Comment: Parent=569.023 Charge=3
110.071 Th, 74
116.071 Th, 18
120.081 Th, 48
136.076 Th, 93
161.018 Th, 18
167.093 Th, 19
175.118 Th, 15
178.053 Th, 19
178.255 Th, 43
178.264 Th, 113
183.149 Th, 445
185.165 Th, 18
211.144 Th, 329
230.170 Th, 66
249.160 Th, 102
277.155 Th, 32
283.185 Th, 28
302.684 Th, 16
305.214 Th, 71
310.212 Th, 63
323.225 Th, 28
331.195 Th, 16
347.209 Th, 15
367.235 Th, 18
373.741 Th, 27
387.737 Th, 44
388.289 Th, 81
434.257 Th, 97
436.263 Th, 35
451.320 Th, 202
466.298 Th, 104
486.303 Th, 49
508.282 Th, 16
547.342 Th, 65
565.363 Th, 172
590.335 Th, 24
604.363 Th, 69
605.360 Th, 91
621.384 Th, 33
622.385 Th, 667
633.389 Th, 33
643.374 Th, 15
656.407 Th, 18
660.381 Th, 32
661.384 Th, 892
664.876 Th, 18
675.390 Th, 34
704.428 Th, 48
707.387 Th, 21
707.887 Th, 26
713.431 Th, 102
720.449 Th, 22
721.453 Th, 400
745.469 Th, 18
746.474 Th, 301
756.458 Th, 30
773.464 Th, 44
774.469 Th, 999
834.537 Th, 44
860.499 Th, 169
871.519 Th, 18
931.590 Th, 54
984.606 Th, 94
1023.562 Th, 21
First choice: [TMTpro]-ELGGIPIVGNK[TMTpro]
Conf.: almost certain
Modified residues: a TMTpro tag on the N-terminus and a TMTpro tag on K11 | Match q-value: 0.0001 | Protein match: Armadillo repeat-containing protein 10 (Armc10, Q9D0L7) | Neutral mass: 1704.047 Da | Residues whose order the peaks leave open: none
Explained peaks: 183.149: internal IP-28, 211.144: internal IP, 283.185: y2^2, 305.214: whole tag, 310.212: internal PIV, 367.235: internal PIVG, 434.257: b1, 451.320: y1, 466.298: y6^2, 547.342: b2, 565.363: y2, 604.363: b3, 605.360: y3-17, 622.385: y3, 633.389: a4, 643.374: b4-18, 661.384: b4, 704.428: y4-17, 721.453: y4, 746.474: a5, 756.458: b5-18, 774.469: b5, 834.537: y5, 871.519: b6, 931.590: y6, 984.606: b7

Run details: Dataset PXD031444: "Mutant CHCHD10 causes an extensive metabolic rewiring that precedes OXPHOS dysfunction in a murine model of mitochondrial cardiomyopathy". Organism of origin: Mus musculus. Sample details: material: heart. Protease: trypsin. Mass spectrometer Orbitrap Fusion Lumos, fragmentation HCD.